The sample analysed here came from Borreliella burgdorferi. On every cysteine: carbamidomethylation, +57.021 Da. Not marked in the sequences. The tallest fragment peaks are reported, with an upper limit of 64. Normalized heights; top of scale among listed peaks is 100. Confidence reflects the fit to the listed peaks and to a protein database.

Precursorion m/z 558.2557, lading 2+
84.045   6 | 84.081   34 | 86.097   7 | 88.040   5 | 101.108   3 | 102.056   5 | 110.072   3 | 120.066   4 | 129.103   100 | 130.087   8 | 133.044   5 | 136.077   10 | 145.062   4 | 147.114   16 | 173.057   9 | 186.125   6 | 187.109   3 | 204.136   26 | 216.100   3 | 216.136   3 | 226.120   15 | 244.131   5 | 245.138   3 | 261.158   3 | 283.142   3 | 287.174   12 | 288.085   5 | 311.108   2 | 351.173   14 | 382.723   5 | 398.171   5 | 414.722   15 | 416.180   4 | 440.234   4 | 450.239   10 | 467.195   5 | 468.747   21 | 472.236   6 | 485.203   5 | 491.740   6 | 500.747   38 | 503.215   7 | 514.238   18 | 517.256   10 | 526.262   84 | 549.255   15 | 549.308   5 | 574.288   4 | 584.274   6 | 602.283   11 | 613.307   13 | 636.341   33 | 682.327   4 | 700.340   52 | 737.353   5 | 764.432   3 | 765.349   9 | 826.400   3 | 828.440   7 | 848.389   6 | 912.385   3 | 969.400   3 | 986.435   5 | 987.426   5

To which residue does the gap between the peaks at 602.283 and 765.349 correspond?
The gap comes to 163.066. The residue that fits is tyrosine (Y), residue mass 163.063.

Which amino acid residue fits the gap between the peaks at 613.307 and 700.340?
They sit 87.033 apart, and that matches serine (S) (residue mass 87.032).

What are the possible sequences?
DGDKSVYM[Oxidation]GK
Match probability: 99%

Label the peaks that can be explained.
K-NH3 immonium at 84.081, a1 at 88.040, K immonium at 101.108, y1-H2O at 129.103, y1-NH3 at 130.087, Y immonium at 136.077, a2 at 145.062, y1 at 147.114, b2 at 173.057, y2-H2O at 186.125, y2-NH3 at 187.109, y2 at 204.136, int(KS) at 216.136, int(DK) at 244.131, y3-CH4SO at 287.174, b3 at 288.085, int(YM[Oxidation]) at 311.108, y3 at 351.173, y7-CH4SO^2 at 382.723, b4-H2O at 398.171, y7^2 at 414.722, b4 at 416.180, y8-CH4SO^2 at 440.234, y4-CH4SO at 450.239, int(VYM[Oxidation]G) at 467.195, y9-CH4SO^2 at 468.747, y8^2 at 472.236, b9^2 at 485.203, y9-H2O^2 at 491.740, y9^2 at 500.747, b5 at 503.215, y4 at 514.238, prec-CH4SO^2 at 526.262, prec-H2O^2 at 549.255, y5-CH4SO at 549.308, a6 at 574.288, b6-H2O at 584.274, b6 at 602.283, y5 at 613.307, y6-CH4SO at 636.341, y6-H2O at 682.327, y6 at 700.340, a7 at 737.353, y7-CH4SO at 764.432, b7 at 765.349, y7 at 828.440, b8-CH4SO at 848.389, b8 at 912.385, b9 at 969.400

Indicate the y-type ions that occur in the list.
y1, y2, y3, y4, y5, y6, y7, y8 and y9.

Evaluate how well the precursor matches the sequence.
The error is +0.3 ppm, given a calculated m/z of 558.2555.

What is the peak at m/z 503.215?
Peak m/z 503.215 -> b5: the first 5 residues (DGDKS), charge 1+.